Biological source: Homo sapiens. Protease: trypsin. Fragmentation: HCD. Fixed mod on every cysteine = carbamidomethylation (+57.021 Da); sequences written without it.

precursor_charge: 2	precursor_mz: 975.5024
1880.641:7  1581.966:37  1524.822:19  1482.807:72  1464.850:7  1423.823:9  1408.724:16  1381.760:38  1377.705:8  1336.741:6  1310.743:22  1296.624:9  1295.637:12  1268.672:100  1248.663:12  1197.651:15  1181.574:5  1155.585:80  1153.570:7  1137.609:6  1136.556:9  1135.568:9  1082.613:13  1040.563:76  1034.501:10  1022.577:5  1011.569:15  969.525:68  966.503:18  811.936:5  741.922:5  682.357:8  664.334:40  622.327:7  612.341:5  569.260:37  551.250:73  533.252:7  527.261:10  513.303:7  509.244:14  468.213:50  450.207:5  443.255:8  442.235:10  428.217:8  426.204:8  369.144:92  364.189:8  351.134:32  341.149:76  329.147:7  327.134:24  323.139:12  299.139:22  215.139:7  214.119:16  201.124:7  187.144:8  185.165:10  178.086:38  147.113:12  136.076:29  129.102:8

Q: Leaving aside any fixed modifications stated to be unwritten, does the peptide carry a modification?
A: Yes. Reportable: acetylation on the N-terminus.

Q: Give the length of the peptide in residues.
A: Peptide length = 16 residues.

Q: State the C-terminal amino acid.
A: Lysine (K)

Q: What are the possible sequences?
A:
1) (+42.01)-YYVTIIDAPGHRDFIK: 90%

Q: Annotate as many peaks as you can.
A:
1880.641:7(n/a)  1581.966:37(n/a)  1524.822:19(n/a)  1482.807:72(y13)  1464.850:7(n/a)  1423.823:9(n/a)  1408.724:16(n/a)  1381.760:38(y12)  1377.705:8(n/a)  1336.741:6(n/a)  1310.743:22(n/a)  1296.624:9(n/a)  1295.637:12(n/a)  1268.672:100(y11)  1248.663:12(n/a)  1197.651:15(n/a)  1181.574:5(n/a)  1155.585:80(y10)  1153.570:7(n/a)  1137.609:6(n/a)  1136.556:9(n/a)  1135.568:9(b10)  1082.613:13(n/a)  1040.563:76(y9)  1034.501:10(n/a)  1022.577:5(n/a)  1011.569:15(n/a)  969.525:68(y8)  966.503:18(prec-H2O 2+)  811.936:5(n/a)  741.922:5(n/a)  682.357:8(n/a)  664.334:40(b5-H2O)  622.327:7(n/a)  612.341:5(n/a)  569.260:37(b4)  551.250:73(b4-H2O)  533.252:7(n/a)  527.261:10(n/a)  513.303:7(n/a)  509.244:14(n/a)  468.213:50(b3)  450.207:5(b3-H2O)  443.255:8(n/a)  442.235:10(n/a)  428.217:8(n/a)  426.204:8(n/a)  369.144:92(b2)  364.189:8(internal-YVT)  351.134:32(b2-H2O)  341.149:76(a2)  329.147:7(n/a)  327.134:24(n/a)  323.139:12(n/a)  299.139:22(n/a)  215.139:7(internal-TI)  214.119:16(n/a)  201.124:7(internal-VT)  187.144:8(internal-TI-CO)  185.165:10(n/a)  178.086:38(a1)  147.113:12(y1)  136.076:29(immonium Y)  129.102:8(y1-H2O)

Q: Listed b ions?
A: b2, b3, b4 and b10.

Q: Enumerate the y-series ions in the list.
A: y1, y8, y9, y10, y11, y12 and y13.

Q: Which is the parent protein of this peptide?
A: Elongation factor 1-alpha 1 (EEF1A1, P68104), residues 85 to 100; it is shared, with other genes numbering 1.

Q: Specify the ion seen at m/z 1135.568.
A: The peak at m/z 1135.568 comes from b10, that is, the first 10 residues (YYVTIIDAPG), charge 1+.